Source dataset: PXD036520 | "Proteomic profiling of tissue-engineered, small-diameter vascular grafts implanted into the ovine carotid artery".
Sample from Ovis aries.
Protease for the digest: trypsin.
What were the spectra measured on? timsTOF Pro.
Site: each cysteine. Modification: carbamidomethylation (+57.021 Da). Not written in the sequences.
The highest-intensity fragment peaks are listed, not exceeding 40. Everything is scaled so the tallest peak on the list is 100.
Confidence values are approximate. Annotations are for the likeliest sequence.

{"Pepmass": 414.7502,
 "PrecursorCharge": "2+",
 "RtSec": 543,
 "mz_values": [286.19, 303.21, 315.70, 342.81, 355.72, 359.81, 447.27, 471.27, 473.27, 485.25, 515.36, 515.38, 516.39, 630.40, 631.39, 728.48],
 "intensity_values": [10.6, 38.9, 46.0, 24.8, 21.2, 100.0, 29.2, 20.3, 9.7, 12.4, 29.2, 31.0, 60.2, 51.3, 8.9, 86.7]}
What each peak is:
286.19: y_2-NH3
303.21: y_2
315.70: y_5(2+)
355.72: y_6-NH3(2+)
515.36: y_4
630.40: y_5
Sequence: TPDVLKR
Confidence: 0.90
Other possibilities: none
Modifications: none | Chemical formula: C36H65N11O11 | Calculated mass: 827.4865 Da | Precursor error: -0.8 ppm | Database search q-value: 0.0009